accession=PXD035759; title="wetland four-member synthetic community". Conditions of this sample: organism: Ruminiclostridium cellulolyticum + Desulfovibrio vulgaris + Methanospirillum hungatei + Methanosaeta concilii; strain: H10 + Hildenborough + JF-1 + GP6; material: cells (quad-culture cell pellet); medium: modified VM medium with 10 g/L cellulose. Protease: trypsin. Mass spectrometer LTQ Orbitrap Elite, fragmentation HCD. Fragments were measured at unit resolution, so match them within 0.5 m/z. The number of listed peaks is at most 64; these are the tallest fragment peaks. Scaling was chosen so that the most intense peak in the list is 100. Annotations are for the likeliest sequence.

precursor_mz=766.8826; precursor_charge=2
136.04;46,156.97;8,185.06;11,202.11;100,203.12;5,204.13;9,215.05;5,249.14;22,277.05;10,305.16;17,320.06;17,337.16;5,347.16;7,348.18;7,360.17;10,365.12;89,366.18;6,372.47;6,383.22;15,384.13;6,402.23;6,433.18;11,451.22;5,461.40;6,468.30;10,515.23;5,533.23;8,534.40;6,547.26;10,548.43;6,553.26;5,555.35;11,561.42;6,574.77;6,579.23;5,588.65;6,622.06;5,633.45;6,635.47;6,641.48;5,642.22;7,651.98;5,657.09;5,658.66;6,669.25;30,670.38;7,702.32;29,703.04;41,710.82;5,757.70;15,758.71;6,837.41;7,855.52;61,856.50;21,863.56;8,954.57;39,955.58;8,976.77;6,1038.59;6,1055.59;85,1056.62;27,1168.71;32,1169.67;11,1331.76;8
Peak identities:
204.13 y(2) +GK
305.16 y(3) +T
468.30 y(4) +Y
555.35 y(5) +S
669.25 y(6) +N
855.52 y(8) +SV
954.57 y(9) +V
1055.59 y(10) +T
1168.71 y(11) +I
1331.76 y(12) +Y
202.11 b(2) +SN
365.12 b(3) +Y
579.23 b(5) +IT
451.22 y(4)-NH3
837.41 y(8)-H2O
1038.59 y(10)-NH3
185.06 b(2)-NH3
347.16 b(3)-H2O
348.18 b(3)-NH3
461.40 b(4)-NH3
561.42 b(5)-H2O
337.16 a(3)
757.70 parent-H2O++
136.04 Y immonium
366.18 b(3) iso1
670.38 y(6) iso1
856.50 y(8) iso1
955.58 y(9) iso1
1056.62 y(10) iso1
1169.67 y(11) iso1
Likeliest peptide: SNYITVSVNSYTGK 0.99
Modifications: none
Chemical formula: C67H105N17O24
Bonds covered: 10 of 13
Protein match: Propeptide PepSY amd peptidase M4 (Ccel_1339, B8I195)